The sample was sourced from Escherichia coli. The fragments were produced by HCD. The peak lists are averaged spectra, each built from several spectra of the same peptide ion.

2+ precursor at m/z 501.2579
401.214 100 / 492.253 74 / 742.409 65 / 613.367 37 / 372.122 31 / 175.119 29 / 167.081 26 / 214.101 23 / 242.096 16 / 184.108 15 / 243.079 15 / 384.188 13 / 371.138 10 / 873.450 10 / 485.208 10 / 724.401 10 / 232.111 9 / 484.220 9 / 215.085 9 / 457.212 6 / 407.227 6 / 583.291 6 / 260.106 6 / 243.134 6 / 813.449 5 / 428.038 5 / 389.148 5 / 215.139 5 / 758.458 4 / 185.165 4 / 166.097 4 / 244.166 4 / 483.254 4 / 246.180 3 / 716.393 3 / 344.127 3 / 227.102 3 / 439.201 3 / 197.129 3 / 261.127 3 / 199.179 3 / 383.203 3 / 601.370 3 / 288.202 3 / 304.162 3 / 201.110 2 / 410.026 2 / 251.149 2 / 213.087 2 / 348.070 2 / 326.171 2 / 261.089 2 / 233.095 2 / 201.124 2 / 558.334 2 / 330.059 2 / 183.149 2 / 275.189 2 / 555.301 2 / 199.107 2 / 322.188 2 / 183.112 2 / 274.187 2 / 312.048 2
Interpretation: QMELVPER, very high
Formula: C42H72N12O14S | Bonds covered: 6 of 7 | From protein: DNA-directed RNA polymerase subunit beta (rpoB, P0A8V2) | Location: 238-245
Explained peaks:
175.119 → y1
304.162 → y2
401.214 → y3
613.367 → y5
742.409 → y6
873.450 → y7
260.106 → b2
389.148 → b3
383.203 → y3-H2O
384.188 → y3-NH3
483.254 → y4-NH3
724.401 → y6-H2O
242.096 → b2-H2O
243.079 → b2-NH3
371.138 → b3-H2O
372.122 → b3-NH3
484.220 → b4-H2O
485.208 → b4-NH3
583.291 → b5-H2O
232.111 → a2
492.253 → p-H2O++
197.129 → internal-VP
199.107 → internal-PE-CO
215.139 → internal-EL-CO
227.102 → internal-PE
233.095 → internal-ME-CO
243.134 → internal-EL
261.089 → internal-ME
326.171 → internal-VPE